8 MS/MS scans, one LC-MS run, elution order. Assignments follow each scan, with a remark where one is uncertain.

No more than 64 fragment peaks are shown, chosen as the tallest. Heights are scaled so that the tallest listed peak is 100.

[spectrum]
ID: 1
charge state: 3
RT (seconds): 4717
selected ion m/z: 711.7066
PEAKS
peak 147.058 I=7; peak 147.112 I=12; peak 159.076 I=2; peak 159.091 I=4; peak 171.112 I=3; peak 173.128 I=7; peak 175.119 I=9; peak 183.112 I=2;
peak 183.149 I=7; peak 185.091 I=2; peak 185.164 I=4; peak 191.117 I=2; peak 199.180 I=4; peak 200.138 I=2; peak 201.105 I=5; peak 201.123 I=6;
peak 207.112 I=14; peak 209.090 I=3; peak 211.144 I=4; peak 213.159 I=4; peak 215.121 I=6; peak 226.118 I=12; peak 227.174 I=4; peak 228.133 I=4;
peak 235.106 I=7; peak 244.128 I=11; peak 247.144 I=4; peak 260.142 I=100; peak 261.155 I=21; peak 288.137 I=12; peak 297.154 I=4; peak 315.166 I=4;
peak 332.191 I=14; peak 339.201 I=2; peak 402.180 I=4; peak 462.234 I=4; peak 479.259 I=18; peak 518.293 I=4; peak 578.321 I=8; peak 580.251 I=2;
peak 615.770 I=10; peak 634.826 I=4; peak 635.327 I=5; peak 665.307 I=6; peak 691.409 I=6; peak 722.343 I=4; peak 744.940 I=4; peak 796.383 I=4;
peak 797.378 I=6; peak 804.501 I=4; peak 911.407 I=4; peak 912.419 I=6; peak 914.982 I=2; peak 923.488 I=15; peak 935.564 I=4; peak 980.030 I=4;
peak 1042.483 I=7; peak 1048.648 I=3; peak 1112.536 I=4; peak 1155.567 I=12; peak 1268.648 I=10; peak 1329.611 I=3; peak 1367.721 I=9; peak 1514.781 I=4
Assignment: (carb)-MLNEDELRDAVLLVFANK, 85%
PTMs: carbamylation on the N-terminus; Share of listed intensity explained: 61%; Bond coverage: 12 of 17
Peaks accounted for:
147.058	a(1)
147.112	y(1)
171.112	AV internal
185.164	VL-CO internal
199.180	LL-CO internal
200.138	LN-CO internal
213.159	VL internal
227.174	LL internal
228.133	LN internal
244.128	y(2)-NH3
247.144	VF internal
260.142	a(2)
261.155	y(2)
288.137	b(2)
315.166	y(3)-NH3
332.191	y(3)
402.180	b(3)
462.234	y(4)-NH3
479.259	y(4)
578.321	y(5)
580.251	b(9)++
615.770	b(10)++
665.307	b(11)++
691.409	y(6)
804.501	y(7)
914.982	y(16)-NH3++
923.488	y(16)++
980.030	y(17)++
1329.611	b(11)

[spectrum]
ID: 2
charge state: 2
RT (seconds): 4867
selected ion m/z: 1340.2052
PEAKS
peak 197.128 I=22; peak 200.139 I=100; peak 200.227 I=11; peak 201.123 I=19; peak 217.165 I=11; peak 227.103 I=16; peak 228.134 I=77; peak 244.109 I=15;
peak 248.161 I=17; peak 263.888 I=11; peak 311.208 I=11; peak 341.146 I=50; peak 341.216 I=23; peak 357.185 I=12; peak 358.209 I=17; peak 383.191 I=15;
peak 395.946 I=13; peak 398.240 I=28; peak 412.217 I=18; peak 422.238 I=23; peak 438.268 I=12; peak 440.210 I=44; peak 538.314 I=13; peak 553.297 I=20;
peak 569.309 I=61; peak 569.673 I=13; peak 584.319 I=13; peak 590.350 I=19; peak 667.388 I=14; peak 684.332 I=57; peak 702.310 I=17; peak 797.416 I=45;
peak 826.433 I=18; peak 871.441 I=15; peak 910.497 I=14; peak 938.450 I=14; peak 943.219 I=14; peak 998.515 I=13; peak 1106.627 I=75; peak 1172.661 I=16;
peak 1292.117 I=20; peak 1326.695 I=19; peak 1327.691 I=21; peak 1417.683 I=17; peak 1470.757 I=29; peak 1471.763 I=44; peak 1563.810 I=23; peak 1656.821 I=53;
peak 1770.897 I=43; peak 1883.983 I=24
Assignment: DLKPENVLISNEGYPVIIDFGFAK as its M+1 isotope, 55%; alternatively DLKPENVLISN(deam)EGYPVIIDFGFAK, 20%; alternatively DLKPEN(deam)VLISNEGYPVIIDFGFAK, 10%
Either deamidation, or the instrument picked a heavier isotope.
Peaks accounted for for the leading candidate:
200.139	y(2)-H2O
201.123	a(2)
341.146	PEN internal
422.238	y(4)
440.210	PENV internal
553.297	PENVL internal
569.309	y(5)
684.332	y(6)
797.416	y(7)
910.497	y(8)
1106.627	y(10)
1326.695	y(12)
1327.691	y(12) 13C
1656.821	y(15)

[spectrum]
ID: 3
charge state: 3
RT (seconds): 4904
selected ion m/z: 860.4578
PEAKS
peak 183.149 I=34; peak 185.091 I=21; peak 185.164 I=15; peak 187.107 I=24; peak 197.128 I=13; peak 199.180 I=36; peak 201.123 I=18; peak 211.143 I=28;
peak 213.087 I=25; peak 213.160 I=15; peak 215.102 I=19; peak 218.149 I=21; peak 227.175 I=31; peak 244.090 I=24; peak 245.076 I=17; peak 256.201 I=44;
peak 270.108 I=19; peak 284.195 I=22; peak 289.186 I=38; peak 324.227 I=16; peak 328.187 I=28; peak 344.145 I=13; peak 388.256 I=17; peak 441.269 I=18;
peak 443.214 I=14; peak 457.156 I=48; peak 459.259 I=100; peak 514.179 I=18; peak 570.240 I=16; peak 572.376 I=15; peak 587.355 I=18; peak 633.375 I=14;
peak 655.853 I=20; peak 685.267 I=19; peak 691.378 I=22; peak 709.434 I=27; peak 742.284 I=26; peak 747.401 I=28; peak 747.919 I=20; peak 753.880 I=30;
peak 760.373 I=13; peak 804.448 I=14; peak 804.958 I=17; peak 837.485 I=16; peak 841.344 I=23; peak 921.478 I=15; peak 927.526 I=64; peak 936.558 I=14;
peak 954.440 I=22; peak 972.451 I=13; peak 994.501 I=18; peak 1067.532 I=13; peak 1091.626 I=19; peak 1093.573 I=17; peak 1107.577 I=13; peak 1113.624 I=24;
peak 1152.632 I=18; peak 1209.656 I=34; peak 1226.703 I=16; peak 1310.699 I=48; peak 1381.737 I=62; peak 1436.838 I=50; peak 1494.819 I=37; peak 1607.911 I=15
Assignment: ETEDLD(cam)VIIIATGSEVQHALVAAK, 65%
Peaks accounted for:
185.164	VI-CO internal
199.180	II-CO internal
201.123	y(2)-NH3
213.087	b(2)-H2O
213.160	VI internal
218.149	y(2)
227.175	II internal
245.076	ED internal
284.195	ALV internal
289.186	y(3)
388.256	y(4)
457.156	b(4)-H2O
570.240	b(5)-H2O
572.376	y(6)
655.853	y(13)++
691.378	y(14)++
709.434	y(7)
742.284	b(6)-H2O
747.919	y(15)++
804.448	y(16)++
837.485	y(8)
841.344	b(7)-H2O
936.558	y(9)
954.440	b(8)-H2O
972.451	b(8)
1067.532	b(9)-H2O
1152.632	y(11)
1209.656	y(12)
1310.699	y(13)
1381.737	y(14)
1494.819	y(15)
1607.911	y(16)

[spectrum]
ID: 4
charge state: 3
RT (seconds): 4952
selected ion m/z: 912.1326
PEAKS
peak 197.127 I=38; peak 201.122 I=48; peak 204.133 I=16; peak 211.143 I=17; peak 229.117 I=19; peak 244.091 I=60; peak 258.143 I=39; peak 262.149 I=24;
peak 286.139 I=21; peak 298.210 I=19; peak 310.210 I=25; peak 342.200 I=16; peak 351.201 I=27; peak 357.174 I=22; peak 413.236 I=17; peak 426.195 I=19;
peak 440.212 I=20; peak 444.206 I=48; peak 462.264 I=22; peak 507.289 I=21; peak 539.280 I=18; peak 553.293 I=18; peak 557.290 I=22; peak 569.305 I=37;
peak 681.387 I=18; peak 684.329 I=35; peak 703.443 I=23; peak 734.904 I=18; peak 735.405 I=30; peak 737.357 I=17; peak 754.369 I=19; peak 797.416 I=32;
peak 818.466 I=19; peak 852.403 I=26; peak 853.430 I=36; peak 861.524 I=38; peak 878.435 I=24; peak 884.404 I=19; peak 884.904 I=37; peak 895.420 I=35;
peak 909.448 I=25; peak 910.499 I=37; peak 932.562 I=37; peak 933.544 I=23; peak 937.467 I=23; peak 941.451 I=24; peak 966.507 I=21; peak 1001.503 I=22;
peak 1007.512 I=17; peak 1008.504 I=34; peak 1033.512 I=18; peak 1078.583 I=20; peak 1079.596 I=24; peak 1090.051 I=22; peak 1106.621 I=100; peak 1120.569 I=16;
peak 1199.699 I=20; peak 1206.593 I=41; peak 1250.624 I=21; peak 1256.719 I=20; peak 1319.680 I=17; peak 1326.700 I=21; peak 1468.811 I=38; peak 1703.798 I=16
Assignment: SLQDIIAILGM(ox)DELSED(cam)DKLTVSR, 20%; alternatively SLQDIIAILGM(ox)DELSE(cam)DDKLTVSR, 20%
Positional isomers that this scan does not fully resolve.
Peaks accounted for for the leading candidate:
201.122	b(2)
262.149	y(2)
426.195	b(4)-H2O
444.206	b(4)
462.264	y(4)
539.280	b(5)-H2O
557.290	b(5)
703.443	y(6)
818.466	y(7)
852.403	y(15)-CH4SO++
884.404	y(15)++
884.904	y(15)++ 13C
1206.593	y(10)
1319.680	y(11)
1703.798	y(15)-CH4SO

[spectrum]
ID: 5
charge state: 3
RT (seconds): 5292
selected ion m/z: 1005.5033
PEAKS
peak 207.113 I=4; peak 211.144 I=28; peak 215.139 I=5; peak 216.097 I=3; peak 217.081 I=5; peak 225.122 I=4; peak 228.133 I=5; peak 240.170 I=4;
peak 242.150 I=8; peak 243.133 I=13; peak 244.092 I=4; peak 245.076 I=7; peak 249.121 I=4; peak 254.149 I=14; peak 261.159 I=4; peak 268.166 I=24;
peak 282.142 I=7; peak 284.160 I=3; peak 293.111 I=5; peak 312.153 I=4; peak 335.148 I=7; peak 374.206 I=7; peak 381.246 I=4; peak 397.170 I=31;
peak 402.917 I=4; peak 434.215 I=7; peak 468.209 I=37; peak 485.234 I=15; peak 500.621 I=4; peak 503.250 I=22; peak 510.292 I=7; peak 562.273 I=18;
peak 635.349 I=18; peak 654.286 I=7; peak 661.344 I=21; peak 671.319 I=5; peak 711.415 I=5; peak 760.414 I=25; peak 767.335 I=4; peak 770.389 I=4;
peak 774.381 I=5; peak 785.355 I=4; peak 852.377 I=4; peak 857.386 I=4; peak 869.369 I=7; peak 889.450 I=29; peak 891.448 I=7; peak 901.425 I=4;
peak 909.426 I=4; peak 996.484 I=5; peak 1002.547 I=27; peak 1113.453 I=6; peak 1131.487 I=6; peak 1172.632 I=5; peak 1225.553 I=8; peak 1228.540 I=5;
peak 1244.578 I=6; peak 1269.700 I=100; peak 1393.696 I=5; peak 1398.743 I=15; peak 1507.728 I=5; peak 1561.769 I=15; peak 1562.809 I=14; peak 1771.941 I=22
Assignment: QID(cam)AWNTDELPIYEPGLLEVVQVC(cam)R, 75%
Peaks accounted for:
211.144	LP internal
215.139	EL-CO internal
216.097	NT internal
217.081	TD internal
225.122	b(2)-NH3
228.133	VQ internal
242.150	b(2)
243.133	EL internal
244.092	D(cam)A internal
245.076	DE internal
268.166	PGL internal
293.111	YE internal
335.148	y(2)
374.206	PIY internal
381.246	PGLL internal
397.170	b(3)-NH3
434.215	y(3)
468.209	b(4)-NH3
485.234	b(4)
503.250	PIYE internal
510.292	PGLLE internal
562.273	y(4)
635.349	y(11)++
654.286	b(5)-NH3
661.344	y(5)
671.319	b(5)
760.414	y(6)
767.335	b(6)-H2O
785.355	b(6)
869.369	b(7)-NH3
889.450	y(7)
1002.547	y(8)
1113.453	b(9)-NH3
1172.632	y(10)
1225.553	b(10)-H2O
1269.700	y(11)
1398.743	y(12)
1771.941	y(15)

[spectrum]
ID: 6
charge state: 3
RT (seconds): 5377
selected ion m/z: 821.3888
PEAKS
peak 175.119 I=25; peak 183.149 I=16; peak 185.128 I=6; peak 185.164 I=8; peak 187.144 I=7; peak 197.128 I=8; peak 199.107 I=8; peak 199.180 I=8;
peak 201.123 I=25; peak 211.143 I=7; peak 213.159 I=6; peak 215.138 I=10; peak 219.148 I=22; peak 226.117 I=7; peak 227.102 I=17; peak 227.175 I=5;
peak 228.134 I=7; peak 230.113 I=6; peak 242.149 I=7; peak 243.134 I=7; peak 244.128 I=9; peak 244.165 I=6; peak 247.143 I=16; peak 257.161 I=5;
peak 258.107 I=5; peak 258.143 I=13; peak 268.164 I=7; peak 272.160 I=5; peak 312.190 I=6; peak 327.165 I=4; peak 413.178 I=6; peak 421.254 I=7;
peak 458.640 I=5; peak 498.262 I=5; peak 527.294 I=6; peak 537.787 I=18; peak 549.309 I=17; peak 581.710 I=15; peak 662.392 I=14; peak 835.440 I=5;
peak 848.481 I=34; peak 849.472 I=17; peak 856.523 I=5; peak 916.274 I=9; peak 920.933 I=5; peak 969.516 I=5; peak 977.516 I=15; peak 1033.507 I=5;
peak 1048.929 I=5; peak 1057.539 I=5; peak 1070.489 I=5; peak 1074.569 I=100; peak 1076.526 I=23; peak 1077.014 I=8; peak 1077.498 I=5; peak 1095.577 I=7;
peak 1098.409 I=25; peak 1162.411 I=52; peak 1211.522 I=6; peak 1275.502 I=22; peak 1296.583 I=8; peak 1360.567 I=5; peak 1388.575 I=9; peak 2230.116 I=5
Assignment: VFIM(ox)DNC(cam)EDILPEWLQFVR plus a sodium ion in place of a proton (+21.982 Da), site not determined, 90%
Peaks accounted for:
175.119	y(1)
183.149	LP-CO internal
199.107	PE-CO internal
199.180	IL-CO internal
211.143	LP internal
219.148	a(2)
227.102	PE internal
227.175	IL internal
242.149	LQ internal
247.143	b(2)
257.161	y(2)-NH3
413.178	PEW internal
421.254	y(3)
537.787	y(8)++
549.309	y(4)
662.392	y(5)
848.481	y(6)
920.933	y(14)++
977.516	y(7)
1057.539	y(8)-NH3
1074.569	y(8)
1098.409	b(9)-CH4SO
1162.411	b(9)
1275.502	b(10)
1388.575	b(11)

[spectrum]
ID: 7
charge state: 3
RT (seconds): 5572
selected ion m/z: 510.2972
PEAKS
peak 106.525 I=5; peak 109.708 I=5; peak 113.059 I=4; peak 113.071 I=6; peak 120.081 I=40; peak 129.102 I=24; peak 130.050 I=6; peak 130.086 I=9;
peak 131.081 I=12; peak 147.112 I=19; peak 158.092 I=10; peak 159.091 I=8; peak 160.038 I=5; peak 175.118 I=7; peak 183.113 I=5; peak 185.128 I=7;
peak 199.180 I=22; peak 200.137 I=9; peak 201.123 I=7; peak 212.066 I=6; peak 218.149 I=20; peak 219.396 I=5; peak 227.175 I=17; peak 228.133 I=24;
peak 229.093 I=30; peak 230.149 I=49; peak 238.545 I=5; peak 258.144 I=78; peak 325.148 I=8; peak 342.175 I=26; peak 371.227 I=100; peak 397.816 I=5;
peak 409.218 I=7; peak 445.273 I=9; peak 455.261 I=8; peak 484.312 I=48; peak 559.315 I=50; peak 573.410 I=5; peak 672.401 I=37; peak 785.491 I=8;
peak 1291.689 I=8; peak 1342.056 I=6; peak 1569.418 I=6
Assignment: (cam)-TVLIMELINNIAK, 70%
Peaks accounted for:
129.102	y(1)-H2O
130.086	y(1)-NH3
131.081	a(1)
147.112	y(1)
185.128	IA internal
199.180	LI-CO internal
200.137	y(2)-H2O
201.123	y(2)-NH3
218.149	y(2)
227.175	LI internal
228.133	IN internal
229.093	NN internal
230.149	a(2)
258.144	b(2)
342.175	INN internal
371.227	b(3)
445.273	y(4)
455.261	LINN internal
484.312	b(4)
559.315	y(5)
672.401	y(6)
785.491	y(7)

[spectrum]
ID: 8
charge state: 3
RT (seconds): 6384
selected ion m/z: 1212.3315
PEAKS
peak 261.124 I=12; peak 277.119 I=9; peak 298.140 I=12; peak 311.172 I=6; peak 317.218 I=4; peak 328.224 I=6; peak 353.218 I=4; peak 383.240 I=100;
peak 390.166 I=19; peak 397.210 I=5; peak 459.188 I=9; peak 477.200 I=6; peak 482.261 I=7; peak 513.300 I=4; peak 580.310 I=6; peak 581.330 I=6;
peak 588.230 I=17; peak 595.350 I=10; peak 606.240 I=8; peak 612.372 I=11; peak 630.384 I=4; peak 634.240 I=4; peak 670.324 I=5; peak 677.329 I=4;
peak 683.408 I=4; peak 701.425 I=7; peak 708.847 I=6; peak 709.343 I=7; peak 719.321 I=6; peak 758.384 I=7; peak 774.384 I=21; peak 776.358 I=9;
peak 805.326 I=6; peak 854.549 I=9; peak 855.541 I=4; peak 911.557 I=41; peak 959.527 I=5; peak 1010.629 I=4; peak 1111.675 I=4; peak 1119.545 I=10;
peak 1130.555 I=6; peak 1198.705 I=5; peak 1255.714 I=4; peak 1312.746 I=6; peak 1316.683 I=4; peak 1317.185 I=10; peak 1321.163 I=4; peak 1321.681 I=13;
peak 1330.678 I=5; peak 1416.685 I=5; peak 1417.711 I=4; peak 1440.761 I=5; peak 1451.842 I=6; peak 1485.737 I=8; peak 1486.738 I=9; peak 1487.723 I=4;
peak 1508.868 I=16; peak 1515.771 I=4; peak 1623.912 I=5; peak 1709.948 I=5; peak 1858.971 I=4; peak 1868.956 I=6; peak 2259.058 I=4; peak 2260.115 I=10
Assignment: TLIQGVAEFC(cam)PEAVIAIISNPVNSTVPIAAE(cam)ILK, 50%; alternatively TLIQGVAEFC(cam)PEAVIAIISNPVNSTVPIAAEILK(cam), 10%
Positional isomers that this scan does not fully resolve.
Peaks accounted for for the leading candidate:
298.140	PEA internal
311.172	NPV internal
328.224	b(3)
353.218	PIAA internal
397.210	PEAV internal
513.300	b(5)
581.330	PEAVIA internal
595.350	b(6)-NH3
612.372	b(6)
630.384	y(5)
683.408	b(7)
701.425	y(6)
911.557	y(8)
959.527	b(9)
1010.629	y(9)
1111.675	y(10)
1119.545	b(10)
1198.705	y(11)
1312.746	y(12)
1416.685	b(13)
1508.868	y(14)
1515.771	b(14)
1709.948	y(16)

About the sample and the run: Origin (species): Phaeodactylum tricornutum. The sample: material: cells. Digestion enzyme: trypsin. Instrument | Q Exactive Plus.